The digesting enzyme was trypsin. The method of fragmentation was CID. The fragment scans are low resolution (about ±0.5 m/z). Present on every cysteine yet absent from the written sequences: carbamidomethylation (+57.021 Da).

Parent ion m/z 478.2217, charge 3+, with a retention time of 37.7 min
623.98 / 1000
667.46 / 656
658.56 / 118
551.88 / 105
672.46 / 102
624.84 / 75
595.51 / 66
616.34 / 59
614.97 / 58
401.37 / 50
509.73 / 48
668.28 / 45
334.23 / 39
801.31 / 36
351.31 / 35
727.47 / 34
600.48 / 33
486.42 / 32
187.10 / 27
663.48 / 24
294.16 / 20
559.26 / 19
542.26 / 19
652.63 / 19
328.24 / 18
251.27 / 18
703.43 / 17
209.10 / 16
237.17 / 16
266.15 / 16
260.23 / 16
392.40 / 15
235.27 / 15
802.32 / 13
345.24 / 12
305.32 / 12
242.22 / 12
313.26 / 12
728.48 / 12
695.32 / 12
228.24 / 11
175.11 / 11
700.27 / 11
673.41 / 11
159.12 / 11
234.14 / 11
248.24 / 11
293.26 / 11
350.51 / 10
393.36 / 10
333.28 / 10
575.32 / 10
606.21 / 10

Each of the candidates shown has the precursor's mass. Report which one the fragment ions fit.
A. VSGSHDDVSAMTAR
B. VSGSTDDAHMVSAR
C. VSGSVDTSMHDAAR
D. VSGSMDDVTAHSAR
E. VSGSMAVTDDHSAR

E

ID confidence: very strong, 99%
Fragment matches: y7 = 801.31 | y7++ = 401.37 | y9++ +AV = 486.42 | y10++ +M = 551.88 | y11++ +S = 595.51 | y12++ +G = 623.98 | y13++ +S = 667.46 | b2 +VS = 187.10 | y12-H2O++ = 614.97 | y13-H2O++ = 658.56 | y7 13C = 802.32